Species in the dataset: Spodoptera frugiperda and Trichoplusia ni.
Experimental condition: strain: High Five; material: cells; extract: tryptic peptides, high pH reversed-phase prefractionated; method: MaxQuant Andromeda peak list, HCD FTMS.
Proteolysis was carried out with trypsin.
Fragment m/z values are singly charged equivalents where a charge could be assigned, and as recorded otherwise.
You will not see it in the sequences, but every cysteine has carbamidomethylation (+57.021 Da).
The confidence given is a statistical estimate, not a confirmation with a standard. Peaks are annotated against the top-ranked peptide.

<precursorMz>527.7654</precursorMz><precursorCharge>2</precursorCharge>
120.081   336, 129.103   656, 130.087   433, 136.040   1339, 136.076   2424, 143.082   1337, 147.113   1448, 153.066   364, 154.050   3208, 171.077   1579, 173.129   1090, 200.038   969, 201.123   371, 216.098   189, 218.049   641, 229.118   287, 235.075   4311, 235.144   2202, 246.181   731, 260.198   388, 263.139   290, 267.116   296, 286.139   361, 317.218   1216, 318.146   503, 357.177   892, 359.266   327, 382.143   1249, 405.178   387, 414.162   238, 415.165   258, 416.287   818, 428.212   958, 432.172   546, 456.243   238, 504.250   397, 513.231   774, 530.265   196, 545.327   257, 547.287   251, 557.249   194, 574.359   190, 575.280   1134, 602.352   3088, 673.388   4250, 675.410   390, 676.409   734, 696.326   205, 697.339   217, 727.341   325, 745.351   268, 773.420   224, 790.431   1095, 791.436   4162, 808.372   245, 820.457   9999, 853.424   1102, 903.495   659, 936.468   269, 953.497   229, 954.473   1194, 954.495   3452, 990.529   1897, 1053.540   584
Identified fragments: 147.113 -> y1 | 246.181 -> y2 | 317.218 -> y3 | 416.287 -> y4 | 545.327 -> y5 | 602.352 -> y6 | 673.388 -> y7 | 820.457 -> y8 | 235.075 -> b2 | 382.143 -> b3 | 129.103 -> y1-H2O | 130.087 -> y1-NH3 | 903.495 -> y9-CH4SO | 171.077 -> b2-CH4SO | 318.146 -> b3-CH4SO | 745.351 -> b8-CH4SO | 286.139 -> int(GEV) | 357.177 -> int(AGEV) | 405.178 -> int(FAGE) | 120.081 -> immonium F
Peptide matches:
  SM(+15.99)FAGEVAVK (prob. 99%)
Mods: oxidation on M2; Molecular formula: C46H75N11O15S; Matched intensity: 47%; Bond coverage: 8 of 9